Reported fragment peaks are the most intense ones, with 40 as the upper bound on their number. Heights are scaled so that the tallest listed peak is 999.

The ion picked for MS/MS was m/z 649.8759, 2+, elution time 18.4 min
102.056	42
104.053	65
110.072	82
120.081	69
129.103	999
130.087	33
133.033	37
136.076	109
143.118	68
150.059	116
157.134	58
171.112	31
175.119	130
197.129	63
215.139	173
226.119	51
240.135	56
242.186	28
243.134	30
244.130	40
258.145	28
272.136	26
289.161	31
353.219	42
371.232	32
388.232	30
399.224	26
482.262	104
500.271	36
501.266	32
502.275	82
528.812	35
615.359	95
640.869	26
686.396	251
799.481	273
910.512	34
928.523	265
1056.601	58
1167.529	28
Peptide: ELKELALNVNR [99%]
Formula: C56H99N17O18
Theoretical neutral mass: 1297.7354 Da
Error: +1.4 ppm
Intensity explained: 48%
Backbone bonds with an ion: 9 of 10
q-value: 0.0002
From protein: Uncharacterized protein (NITMOv2_3785, A0A0K2GGW2)
Location: 19-29
Neutral mass: 1297.737 Da
Order taken from the database: E1-L2
Fragment annotation: 102.056: a1; 175.119: y1; 215.139: a2; 240.135: internal KE-18; 242.186: internal LK; 243.134: b2; 258.145: internal KE; 272.136: y2-17; 289.161: y2; 353.219: b3-18; 371.232: b3; 388.232: y3; 482.262: b4-18; 500.271: b4; 502.275: y4; 528.812: y9^2; 615.359: y5; 640.869: p-18^2; 686.396: y6; 799.481: y7; 910.512: y8-18; 928.523: y8

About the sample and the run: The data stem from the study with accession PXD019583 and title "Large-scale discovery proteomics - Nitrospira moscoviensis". The sample originates from Nitrospira moscoviensis. Sample conditions: strain: M-1; genome: NZ_CP011801.1; material: cells; medium: NOB mineral salts medium with nitrite; setting: membrane bioreactor, steady state; extract: membrane protein fraction (DDM solubilised). Protease: trypsin. Instrument for these spectra: Q Exactive.